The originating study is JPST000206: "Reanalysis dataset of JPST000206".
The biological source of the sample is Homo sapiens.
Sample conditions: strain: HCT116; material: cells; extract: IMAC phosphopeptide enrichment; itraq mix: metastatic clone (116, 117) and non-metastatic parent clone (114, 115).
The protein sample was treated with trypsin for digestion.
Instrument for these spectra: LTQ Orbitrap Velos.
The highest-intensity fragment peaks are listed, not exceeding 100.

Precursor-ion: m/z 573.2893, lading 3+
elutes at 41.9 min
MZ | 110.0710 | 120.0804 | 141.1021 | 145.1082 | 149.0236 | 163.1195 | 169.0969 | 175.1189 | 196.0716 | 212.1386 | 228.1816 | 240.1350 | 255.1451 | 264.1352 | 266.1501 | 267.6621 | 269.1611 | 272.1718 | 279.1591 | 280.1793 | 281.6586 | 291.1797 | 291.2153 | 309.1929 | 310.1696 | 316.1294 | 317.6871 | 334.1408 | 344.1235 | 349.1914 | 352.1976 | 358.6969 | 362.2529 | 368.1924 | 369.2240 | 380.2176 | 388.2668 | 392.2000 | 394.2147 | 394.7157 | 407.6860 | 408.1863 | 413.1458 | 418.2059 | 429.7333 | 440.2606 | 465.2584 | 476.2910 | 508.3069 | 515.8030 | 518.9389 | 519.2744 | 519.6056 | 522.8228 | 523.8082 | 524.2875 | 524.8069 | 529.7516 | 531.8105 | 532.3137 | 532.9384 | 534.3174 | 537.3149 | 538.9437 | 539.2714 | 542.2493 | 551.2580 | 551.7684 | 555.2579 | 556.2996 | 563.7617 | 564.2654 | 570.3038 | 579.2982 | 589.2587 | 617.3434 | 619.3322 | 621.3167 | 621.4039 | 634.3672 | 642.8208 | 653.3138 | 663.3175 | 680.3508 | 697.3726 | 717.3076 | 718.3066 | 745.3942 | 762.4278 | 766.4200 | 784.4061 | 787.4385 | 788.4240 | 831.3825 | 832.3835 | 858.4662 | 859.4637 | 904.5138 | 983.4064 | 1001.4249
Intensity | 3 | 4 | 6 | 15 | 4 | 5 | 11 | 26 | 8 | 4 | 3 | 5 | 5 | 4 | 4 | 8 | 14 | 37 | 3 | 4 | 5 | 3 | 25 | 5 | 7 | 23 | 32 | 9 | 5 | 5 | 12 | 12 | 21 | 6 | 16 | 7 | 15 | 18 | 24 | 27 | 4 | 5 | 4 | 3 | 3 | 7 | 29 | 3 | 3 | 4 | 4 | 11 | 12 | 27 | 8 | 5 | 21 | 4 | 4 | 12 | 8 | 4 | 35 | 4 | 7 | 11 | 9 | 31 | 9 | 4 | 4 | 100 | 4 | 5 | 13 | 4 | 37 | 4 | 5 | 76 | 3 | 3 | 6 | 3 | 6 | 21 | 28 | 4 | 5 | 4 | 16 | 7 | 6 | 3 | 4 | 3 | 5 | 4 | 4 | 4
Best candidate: (+144.10)-GPPS(+79.97)PGPAAQPPAPPR
How sure: 99%
Monoisotopic mass: 1716.8471 Da | Error: -0.6 ppm | Share of listed intensity explained: 35% | Bond coverage: 8 of 15 | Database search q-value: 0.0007 | From protein: Selenoprotein N (SELENON, Q9NZV5) | Taxon: Homo sapiens | Measured neutral mass: 1716.846 Da
Fragment matches: 175.1189 y1+; 272.1718 y2+; 369.2240 y3+; 440.2606 y4+; 537.3149 y5+; 269.1611 y5++; 634.3672 y6+; 317.6871 y6++; 762.4278 y7+; 717.3076 b6+; 255.1451 y2-NH3+; 352.1976 y3-NH3+; 617.3434 y6-NH3+; 745.3942 y7-NH3+; 465.2584 b4-H3PO4+; 619.3322 b6-H3PO4+; 858.4662 b9-H3PO4+; 240.1350 PAA internal; 266.1501 PPA internal; 368.1924 PAAQ internal; 145.1082 tag ion